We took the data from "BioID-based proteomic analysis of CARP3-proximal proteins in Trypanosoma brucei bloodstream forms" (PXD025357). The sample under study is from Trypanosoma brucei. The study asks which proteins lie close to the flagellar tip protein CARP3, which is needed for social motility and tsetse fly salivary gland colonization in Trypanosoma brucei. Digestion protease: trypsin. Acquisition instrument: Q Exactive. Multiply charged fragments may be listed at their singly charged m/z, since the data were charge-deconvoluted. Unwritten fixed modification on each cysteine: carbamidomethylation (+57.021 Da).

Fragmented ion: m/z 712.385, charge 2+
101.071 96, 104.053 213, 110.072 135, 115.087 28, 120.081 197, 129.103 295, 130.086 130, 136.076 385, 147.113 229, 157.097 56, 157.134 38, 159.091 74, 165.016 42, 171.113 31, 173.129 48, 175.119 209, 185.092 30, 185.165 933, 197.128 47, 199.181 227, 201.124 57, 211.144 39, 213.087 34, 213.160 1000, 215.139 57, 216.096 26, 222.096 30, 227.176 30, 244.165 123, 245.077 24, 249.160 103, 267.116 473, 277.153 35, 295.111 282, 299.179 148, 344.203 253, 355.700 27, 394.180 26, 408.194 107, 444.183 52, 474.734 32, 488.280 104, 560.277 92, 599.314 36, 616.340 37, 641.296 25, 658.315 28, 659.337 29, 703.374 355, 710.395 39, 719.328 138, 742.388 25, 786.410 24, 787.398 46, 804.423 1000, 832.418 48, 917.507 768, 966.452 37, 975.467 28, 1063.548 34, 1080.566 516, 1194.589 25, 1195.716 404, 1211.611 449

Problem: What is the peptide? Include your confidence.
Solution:
1. LVMYLTSQNNIK (0.99)

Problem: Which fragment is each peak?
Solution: [(101.071, "Q immonium"), (104.053, "M immonium"), (129.103, "y1-H2O"), (130.086, "y1-NH3"), (136.076, "Y immonium"), (147.113, "y1"), (185.165, "a2"), (197.128, "internal LT-H2O"), (213.160, "b2"), (215.139, "internal LT"), (216.096, "internal SQ"), (249.160, "internal YL-CO"), (267.116, "internal MY-CO"), (277.153, "internal YL"), (295.111, "internal MY"), (344.203, "b3"), (394.180, "internal VMY"), (408.194, "internal MYL"), (444.183, "internal SQNN"), (488.280, "y4"), (599.314, "y5-NH3"), (616.340, "y5"), (703.374, "y6"), (786.410, "y7-H2O"), (787.398, "y7-NH3"), (804.423, "y7"), (917.507, "y8"), (1063.548, "y9-NH3"), (1080.566, "y9"), (1194.589, "y10-NH3"), (1211.611, "y10")]

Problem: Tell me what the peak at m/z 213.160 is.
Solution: m/z 213.160 represents b2, namely the first 2 residues (LV), charge 1+.

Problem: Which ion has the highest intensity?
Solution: The m/z 804.423 peak is y7, meaning the last 7 residues (TSQNNIK), charge 1+.

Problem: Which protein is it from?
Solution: Lysine--tRNA ligase (Tb08.29O9.340, Q580G3), residues 541 to 552.

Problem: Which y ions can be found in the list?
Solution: y1, y4, y5, y6, y7, y8, y9 and y10.